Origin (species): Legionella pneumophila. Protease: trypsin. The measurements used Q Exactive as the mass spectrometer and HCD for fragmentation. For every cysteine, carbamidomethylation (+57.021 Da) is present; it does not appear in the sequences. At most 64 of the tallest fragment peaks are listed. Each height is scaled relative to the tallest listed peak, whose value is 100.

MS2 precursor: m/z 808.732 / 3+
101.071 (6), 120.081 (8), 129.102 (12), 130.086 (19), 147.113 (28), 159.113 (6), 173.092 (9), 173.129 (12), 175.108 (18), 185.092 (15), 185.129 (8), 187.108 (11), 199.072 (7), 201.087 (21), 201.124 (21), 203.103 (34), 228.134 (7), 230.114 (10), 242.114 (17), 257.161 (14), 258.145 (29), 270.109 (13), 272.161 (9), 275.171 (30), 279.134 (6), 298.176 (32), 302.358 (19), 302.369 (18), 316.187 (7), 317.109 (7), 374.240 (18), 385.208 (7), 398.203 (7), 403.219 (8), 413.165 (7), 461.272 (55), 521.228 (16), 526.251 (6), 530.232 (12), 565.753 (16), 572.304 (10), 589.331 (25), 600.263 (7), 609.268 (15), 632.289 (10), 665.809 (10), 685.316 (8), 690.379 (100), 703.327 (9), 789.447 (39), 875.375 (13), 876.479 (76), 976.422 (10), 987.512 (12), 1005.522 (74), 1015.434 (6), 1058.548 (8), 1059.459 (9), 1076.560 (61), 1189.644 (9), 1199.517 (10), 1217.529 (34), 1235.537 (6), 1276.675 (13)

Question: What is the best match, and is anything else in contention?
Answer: {"TTISNDAGDTTASLAESVTQSVQK": "secure, 99%"}

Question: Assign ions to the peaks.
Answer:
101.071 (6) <imm(Q)>, 120.081 (8) <?>, 129.102 (12) <y1-H2O>, 130.086 (19) <y1-NH3>, 147.113 (28) <y1>, 159.113 (6) <internal SV-CO>, 173.092 (9) <internal TA>, 173.129 (12) <internal IS-CO>, 175.108 (18) <a2>, 185.092 (15) <b2-H2O>, 185.129 (8) <internal LA>, 187.108 (11) <internal SV>, 199.072 (7) <?>, 201.087 (21) <internal AE>, 201.124 (21) <internal IS>, 203.103 (34) <b2>, 228.134 (7) <internal VQ>, 230.114 (10) <internal TQ>, 242.114 (17) <?>, 257.161 (14) <y2-H2O>, 258.145 (29) <y2-NH3>, 270.109 (13) <?>, 272.161 (9) <internal ASL>, 275.171 (30) <y2>, 279.134 (6) <?>, 298.176 (32) <b3-H2O>, 302.358 (19) <?>, 302.369 (18) <?>, 316.187 (7) <b3>, 317.109 (7) <internal SND>, 374.240 (18) <y3>, 385.208 (7) <b4-H2O>, 398.203 (7) <?>, 403.219 (8) <b4>, 413.165 (7) <?>, 461.272 (55) <y4>, 521.228 (16) <?>, 526.251 (6) <?>, 530.232 (12) <?>, 565.753 (16) <?>, 572.304 (10) <y5-NH3>, 589.331 (25) <y5>, 600.263 (7) <?>, 609.268 (15) <?>, 632.289 (10) <b6>, 665.809 (10) <?>, 685.316 (8) <b7-H2O>, 690.379 (100) <y6>, 703.327 (9) <b7>, 789.447 (39) <y7>, 875.375 (13) <b9>, 876.479 (76) <y8>, 976.422 (10) <b10>, 987.512 (12) <y9-H2O>, 1005.522 (74) <y9>, 1015.434 (6) <?>, 1058.548 (8) <y10-H2O>, 1059.459 (9) <b11-H2O>, 1076.560 (61) <y10>, 1189.644 (9) <y11>, 1199.517 (10) <?>, 1217.529 (34) <b13-H2O>, 1235.537 (6) <b13>, 1276.675 (13) <y12>